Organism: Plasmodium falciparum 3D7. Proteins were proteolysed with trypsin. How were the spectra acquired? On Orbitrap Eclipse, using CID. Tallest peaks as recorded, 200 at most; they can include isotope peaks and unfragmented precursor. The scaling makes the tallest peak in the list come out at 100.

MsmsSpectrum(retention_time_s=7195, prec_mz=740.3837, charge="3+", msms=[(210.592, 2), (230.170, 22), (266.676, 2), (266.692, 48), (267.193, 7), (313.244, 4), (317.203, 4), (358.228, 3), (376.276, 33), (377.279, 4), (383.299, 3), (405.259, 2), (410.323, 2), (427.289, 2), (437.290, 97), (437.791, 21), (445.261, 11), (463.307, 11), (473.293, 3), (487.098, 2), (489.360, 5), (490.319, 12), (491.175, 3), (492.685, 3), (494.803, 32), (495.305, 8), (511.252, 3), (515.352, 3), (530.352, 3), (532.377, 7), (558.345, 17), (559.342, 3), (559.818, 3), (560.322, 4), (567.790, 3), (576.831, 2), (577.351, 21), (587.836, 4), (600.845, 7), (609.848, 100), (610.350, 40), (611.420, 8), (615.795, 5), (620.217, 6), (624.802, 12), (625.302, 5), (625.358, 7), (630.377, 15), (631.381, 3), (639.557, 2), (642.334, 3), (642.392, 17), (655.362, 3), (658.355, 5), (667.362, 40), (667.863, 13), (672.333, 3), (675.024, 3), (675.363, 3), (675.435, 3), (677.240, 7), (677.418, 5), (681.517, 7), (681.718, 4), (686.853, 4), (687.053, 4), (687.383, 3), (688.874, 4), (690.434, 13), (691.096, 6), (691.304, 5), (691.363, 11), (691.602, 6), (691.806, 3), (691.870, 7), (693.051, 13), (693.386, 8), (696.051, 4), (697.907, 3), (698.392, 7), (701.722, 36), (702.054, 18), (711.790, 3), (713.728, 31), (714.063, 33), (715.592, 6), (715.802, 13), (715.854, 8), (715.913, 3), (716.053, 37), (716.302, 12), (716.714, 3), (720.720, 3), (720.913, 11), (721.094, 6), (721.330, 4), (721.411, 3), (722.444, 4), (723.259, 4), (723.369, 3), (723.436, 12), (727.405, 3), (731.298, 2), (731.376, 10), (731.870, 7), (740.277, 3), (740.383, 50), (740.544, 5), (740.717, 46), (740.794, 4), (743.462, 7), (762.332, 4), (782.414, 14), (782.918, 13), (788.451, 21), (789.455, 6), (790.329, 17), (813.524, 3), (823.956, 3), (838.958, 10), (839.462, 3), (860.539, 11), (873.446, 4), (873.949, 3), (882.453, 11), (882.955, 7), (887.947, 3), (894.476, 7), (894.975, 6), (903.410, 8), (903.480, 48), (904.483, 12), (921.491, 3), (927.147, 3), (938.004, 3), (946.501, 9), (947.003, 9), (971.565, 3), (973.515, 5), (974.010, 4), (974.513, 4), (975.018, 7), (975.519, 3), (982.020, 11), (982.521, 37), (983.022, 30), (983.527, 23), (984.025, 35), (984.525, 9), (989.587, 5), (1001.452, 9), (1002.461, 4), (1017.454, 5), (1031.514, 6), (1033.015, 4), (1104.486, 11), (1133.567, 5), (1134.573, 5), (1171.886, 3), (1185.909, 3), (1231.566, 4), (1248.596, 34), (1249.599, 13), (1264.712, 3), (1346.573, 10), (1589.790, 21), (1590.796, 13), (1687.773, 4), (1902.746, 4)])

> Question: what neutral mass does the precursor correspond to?
2218.129 Da, where the mass equals 3 times (m/z − 1.00728).

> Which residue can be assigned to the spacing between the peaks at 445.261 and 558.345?
The distance between the peaks is 113.084, which fits the residue mass of leucine or isoleucine (L/I), 113.084.

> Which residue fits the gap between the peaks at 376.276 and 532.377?
Difference 156.101, in line with arginine (R) (residue mass 156.101).

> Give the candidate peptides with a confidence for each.
- [TMT6plex]-SQLFT[Phospho]DTEDLLDRK[TMT6plex] (confidence 0.98)

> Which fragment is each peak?
tag ion = 230.170, y2++ = 266.692, y2++ isotope = 267.193, b1+ = 317.203, y1+ = 376.276, y1+ isotope = 377.279, y5++ = 437.290, y5++ isotope = 437.791, b2+ = 445.261, y6++ = 494.803, y6++ isotope = 495.305, y2-NH3+ = 515.352, a3+ = 530.352, y2+ = 532.377, b3+ = 558.345, y8-H2O++ = 600.845, y8++ = 609.848, y8++ isotope = 610.350, y3-NH3+ = 630.377, y3-NH3+ isotope = 631.381, y9-H2O++ = 658.355, y9++ = 667.362, y9++ isotope = 667.863, prec+++ = 740.383, prec+++ isotope = 740.717, y4-NH3+ = 743.462, y11-H3PO4++ = 782.414, y11-H3PO4++ isotope = 782.918, b5-H3PO4+ = 788.451, b5-H3PO4+ isotope = 789.455, y12-H3PO4++ = 838.958, y12-H3PO4++ isotope = 839.462, b13-H3PO4++ = 873.446, b13-H3PO4++ isotope = 873.949, y12++ = 887.947, b6-H3PO4+ = 903.480, b6-H3PO4+ isotope = 904.483, y6-NH3+ = 971.565, b6+ = 1001.452, b6+ isotope = 1002.461, b8-H3PO4+ = 1133.567, b8-H3PO4+ isotope = 1134.573, b9-H3PO4+ = 1248.596, b9-H3PO4+ isotope = 1249.599, b9+ = 1346.573, b12-H3PO4+ = 1589.790, b12-H3PO4+ isotope = 1590.796, b12+ = 1687.773

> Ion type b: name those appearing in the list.
b1, b2, b3, b6, b9 and b12.

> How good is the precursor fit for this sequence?
Error +0.2 ppm vs. calculated m/z 740.3836.

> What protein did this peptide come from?
Nucleoporin NUP637, putative (PF3D7_0609000, C6KST7), residues 5167 to 5180.